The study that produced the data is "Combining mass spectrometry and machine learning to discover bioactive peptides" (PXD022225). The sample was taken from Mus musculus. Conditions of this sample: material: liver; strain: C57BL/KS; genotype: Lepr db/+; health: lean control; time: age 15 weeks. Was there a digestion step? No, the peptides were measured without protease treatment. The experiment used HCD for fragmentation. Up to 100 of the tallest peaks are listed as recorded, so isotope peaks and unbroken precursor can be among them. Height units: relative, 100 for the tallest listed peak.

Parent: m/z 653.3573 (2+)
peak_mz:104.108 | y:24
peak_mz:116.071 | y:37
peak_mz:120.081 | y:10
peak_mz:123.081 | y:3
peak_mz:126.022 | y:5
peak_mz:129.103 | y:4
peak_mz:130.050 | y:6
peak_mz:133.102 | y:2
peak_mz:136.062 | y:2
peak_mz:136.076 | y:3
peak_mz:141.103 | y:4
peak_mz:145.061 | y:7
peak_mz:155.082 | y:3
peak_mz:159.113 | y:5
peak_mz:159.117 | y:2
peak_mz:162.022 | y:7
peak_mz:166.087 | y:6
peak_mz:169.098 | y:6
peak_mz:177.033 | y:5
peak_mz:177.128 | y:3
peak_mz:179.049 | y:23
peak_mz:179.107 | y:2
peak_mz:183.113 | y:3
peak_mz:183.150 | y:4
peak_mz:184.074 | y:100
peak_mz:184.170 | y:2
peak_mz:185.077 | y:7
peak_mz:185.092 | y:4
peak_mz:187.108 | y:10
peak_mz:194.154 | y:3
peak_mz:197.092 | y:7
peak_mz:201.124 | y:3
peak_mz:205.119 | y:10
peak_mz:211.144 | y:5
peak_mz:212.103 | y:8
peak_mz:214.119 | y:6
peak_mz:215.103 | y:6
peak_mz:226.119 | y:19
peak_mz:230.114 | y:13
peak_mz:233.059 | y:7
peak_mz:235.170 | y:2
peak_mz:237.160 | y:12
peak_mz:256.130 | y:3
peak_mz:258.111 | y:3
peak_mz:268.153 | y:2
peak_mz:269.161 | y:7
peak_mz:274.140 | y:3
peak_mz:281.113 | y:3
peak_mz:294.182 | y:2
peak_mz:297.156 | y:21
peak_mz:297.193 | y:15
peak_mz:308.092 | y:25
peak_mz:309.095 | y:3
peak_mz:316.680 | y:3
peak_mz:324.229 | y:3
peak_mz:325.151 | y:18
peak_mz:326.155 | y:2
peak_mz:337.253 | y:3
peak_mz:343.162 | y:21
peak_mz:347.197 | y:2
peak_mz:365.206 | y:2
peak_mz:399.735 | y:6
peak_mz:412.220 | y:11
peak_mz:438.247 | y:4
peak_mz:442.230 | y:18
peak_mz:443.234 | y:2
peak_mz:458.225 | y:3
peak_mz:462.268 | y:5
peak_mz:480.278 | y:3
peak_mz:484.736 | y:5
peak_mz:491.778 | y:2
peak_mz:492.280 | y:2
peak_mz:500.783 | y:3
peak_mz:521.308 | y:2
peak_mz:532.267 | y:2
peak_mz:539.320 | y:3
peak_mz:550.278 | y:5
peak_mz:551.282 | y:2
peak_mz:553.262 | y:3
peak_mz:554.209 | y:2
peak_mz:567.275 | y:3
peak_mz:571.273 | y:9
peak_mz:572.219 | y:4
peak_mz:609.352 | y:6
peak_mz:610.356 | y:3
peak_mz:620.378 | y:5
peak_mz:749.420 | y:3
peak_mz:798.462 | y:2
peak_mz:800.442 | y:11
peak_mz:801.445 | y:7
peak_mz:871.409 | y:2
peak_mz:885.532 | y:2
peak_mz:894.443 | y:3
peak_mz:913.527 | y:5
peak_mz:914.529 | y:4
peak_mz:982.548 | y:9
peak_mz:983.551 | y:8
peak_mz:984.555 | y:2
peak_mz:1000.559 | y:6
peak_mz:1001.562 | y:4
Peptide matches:
  (+42.01)-ATQVEPLLPAGAP, 99%
Chemical formula: C59H96N14O19; Precursor mass error: +1.9 ppm; Explained intensity: 27%; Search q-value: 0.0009; Protein match: La-related protein 1 (Larp1, Q6ZQ58); Organism: Mus musculus; Neutral mass: 1304.700 Da; Order not shown by the fragments: A1-T2, P6-L8, P9-G11
Marked peaks:
| m/z | ion |
|---|---|
| 116.071 | y_1 |
| 169.098 | y_2-18 |
| 187.108 | y_2 |
| 197.092 | b_2-18 |
| 215.103 | b_2 |
| 226.119 | y_3-18 |
| 297.156 | y_4-18 |
| 324.229 | internal-PLL |
| 325.151 | b_3-18 |
| 326.155 | b_3-18+i |
| 343.162 | b_3 |
| 412.220 | y_5 |
| 442.230 | b_4 |
| 443.234 | b_4+i |
| 458.225 | internal-TQVE |
| 553.262 | b_5-18 |
| 571.273 | b_5 |